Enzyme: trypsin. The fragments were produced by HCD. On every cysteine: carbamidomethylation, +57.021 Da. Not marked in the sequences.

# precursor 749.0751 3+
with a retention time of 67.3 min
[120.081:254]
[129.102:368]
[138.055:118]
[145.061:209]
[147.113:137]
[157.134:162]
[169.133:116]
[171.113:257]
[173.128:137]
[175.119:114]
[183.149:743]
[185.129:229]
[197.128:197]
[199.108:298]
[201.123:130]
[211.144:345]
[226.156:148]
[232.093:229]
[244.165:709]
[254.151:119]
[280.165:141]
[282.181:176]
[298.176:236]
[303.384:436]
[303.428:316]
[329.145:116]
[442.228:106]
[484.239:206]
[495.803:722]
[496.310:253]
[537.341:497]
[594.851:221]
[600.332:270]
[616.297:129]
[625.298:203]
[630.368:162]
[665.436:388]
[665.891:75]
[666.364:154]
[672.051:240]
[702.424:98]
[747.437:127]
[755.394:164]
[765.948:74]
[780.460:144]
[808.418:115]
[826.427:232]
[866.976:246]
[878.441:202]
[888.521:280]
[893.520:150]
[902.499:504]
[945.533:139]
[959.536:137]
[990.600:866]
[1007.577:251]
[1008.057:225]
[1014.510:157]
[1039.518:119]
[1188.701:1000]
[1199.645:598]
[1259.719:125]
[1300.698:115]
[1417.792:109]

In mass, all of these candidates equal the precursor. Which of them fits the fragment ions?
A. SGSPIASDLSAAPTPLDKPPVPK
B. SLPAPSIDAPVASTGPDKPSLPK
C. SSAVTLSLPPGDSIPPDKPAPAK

Answer: A
Counting the matched b and y ions gives 21 for A, 4 for B and 1 for C.

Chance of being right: 99%
Assignments: y(1)-H2O at 129.102, b(2) at 145.061, y(1) at 147.113, internal IA-CO at 157.134, internal PV-CO at 169.133, internal PT-CO at 171.113, internal LS-CO at 173.128, internal PI-CO at 183.149, internal IA at 185.129, internal PV at 197.128, internal PT at 199.108, internal LS at 201.123, internal PI at 211.144, y(2)-H2O at 226.156, b(3) at 232.093, y(2) at 244.165, internal SPI-H2O at 280.165, internal PIA at 282.181, internal SPI at 298.176, b(4) at 329.145, b(5) at 442.228, internal PIASD at 484.239, y(9)++ at 495.803, y(5) at 537.341, y(11)++ at 594.851, y(12)++ at 630.368, y(6) at 665.436, y(13)++ at 665.891, y(20)+++ at 672.051, y(15)++ at 765.948, y(7) at 780.460, y(17)++ at 866.976, y(18)++ at 902.499, y(9) at 990.600, y(20)++ at 1007.577, b(12)-H2O at 1039.518, y(11) at 1188.701, y(12) at 1259.719, y(14) at 1417.792